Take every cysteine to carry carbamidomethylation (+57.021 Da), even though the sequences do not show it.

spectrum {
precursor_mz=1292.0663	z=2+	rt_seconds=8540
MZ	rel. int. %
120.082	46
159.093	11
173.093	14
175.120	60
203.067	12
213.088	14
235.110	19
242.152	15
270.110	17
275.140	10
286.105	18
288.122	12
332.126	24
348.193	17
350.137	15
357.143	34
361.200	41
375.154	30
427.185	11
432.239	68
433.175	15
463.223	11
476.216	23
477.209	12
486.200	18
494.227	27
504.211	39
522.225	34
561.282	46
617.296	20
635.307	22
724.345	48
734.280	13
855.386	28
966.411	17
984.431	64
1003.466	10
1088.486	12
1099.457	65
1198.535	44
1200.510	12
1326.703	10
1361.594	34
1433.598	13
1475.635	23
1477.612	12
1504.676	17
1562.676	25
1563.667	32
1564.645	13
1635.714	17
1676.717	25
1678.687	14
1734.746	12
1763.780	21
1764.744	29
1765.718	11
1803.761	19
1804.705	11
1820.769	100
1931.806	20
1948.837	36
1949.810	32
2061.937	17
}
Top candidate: ATDSFLQGSNSNYVDEMYEAWR [0.99]
PTMs: none
Calculated mass: 2582.1020 Da
Matched intensity: 77%
Cleavages seen: 19 of 21
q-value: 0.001
Observed mass: 2582.118 Da
Cleavage: one end was not made by the enzyme
Stretches of unproven order: A1-T2, G8-S9
Fragment ions:
120.082,Imm-F
159.093,Imm-W
173.093,b2
175.120,y1
203.067,DS internal
235.110,SF internal
242.152,LQ internal
270.110,b3-H2O
288.122,b3
332.126,DSF-H2O internal
348.193,SFL internal
350.137,DSF internal
357.143,b4-H2O
361.200,y2
375.154,b4
432.239,y3
463.223,DSFL internal
494.227,a5
504.211,b5-H2O
522.225,b5
561.282,y4
617.296,b6-H2O
635.307,b6
724.345,y5
855.386,y6
966.411,y7-H2O
984.431,y7
1003.466,b10-H2O
1099.457,y8
1198.535,y9
1361.594,y10
1475.635,y11
1562.676,y12
1563.667,y12 iso1
1676.717,y13
1803.761,y15-NH3
1820.769,y15
1931.806,y16-NH3
1948.837,y16
2061.937,y17

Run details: The sample derives from Candida albicans. Cleavage enzyme: trypsin. MS instrument: LTQ Orbitrap Elite | fragmentation: HCD.